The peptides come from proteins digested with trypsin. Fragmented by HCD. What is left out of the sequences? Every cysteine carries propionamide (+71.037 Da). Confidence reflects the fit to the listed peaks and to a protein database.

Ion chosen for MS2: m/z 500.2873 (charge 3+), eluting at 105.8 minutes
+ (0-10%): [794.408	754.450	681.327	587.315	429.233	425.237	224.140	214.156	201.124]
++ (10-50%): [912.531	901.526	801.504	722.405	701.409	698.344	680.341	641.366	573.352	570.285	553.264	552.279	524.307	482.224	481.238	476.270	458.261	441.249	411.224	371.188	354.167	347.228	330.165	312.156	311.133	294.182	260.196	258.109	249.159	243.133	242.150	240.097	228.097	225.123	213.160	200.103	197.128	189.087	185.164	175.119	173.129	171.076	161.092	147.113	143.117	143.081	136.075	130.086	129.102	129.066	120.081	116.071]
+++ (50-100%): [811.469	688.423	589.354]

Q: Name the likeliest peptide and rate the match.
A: QLEQAQLVIESIK
Confidence in the match: firm, 99%

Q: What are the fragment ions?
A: 129.102 -> y_1-H2O, 130.086 -> y_1-NH3, 147.113 -> y_1, 173.129 -> internal SI-CO, 185.164 -> internal LV-CO, 200.103 -> internal QA, 201.124 -> internal SI, 213.160 -> internal LV, 214.156 -> a_2, 224.140 -> b_2-H2O, 225.123 -> b_2-NH3, 240.097 -> internal EQ-H2O, 242.150 -> b_2, 243.133 -> internal LE, 258.109 -> internal EQ, 260.196 -> y_2, 312.156 -> internal IES-H2O, 330.165 -> internal IES, 347.228 -> y_3, 354.167 -> b_3-NH3, 371.188 -> b_3, 429.233 -> internal VIES, 458.261 -> y_4-H2O, 476.270 -> y_4, 481.238 -> b_4-H2O, 482.224 -> b_4-NH3, 552.279 -> b_5-H2O, 553.264 -> b_5-NH3, 570.285 -> b_5, 589.354 -> y_5, 680.341 -> b_6-H2O, 688.423 -> y_6, 698.344 -> b_6, 794.408 -> b_7-NH3, 801.504 -> y_7, 912.531 -> y_8-NH3
Likely also present: STGISLFFK, charge 2, m/z 500.28; its peaks: 189.087 -> b_2, 294.182 -> y_2, 441.249 -> y_3, 641.366 -> y_5, 754.450 -> y_6, 811.469 -> y_7